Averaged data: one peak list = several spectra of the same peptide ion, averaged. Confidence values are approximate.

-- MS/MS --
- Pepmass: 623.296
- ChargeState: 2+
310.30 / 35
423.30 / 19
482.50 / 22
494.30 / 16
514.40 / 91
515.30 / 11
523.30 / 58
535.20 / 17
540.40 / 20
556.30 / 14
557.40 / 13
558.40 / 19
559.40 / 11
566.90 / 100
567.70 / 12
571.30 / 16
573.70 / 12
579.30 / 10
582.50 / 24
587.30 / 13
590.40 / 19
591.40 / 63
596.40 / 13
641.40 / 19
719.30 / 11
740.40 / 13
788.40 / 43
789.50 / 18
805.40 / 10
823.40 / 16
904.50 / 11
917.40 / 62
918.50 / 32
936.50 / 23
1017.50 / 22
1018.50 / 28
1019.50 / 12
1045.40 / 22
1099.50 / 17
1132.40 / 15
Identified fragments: 310.30 (y2 +YK), 423.30 (y3 +L), 494.30 (y4 +A), 641.40 (y5 +M(ox)), 788.40 (y6 +M(ox)), 917.40 (y7 +E), 1045.40 (y8 +Q), 523.30 (y8²⁺), 1132.40 (y9 +S), 566.90 (y9²⁺), 823.40 (b7), 936.50 (b8 +L), 1099.50 (b9 +Y), 514.40 (y8-H2O²⁺), 587.30 (b5-H2O), 805.40 (b7-H2O), 789.50 (y6 iso1), 918.50 (y7 iso1)
Candidate: ISQEM(ox)M(ox)ALYK 99%
Mods: oxidation on M5 and oxidation on M6 | Elemental formula: C53H88N12O18S2 | Monoisotopic mass: 1244.5781 Da | Bonds covered: 9 of 9 | Order taken from the database: none

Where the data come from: Sample species: Escherichia coli. Method used for fragmentation: CID. MS2 resolution: low (0.5 m/z tolerance).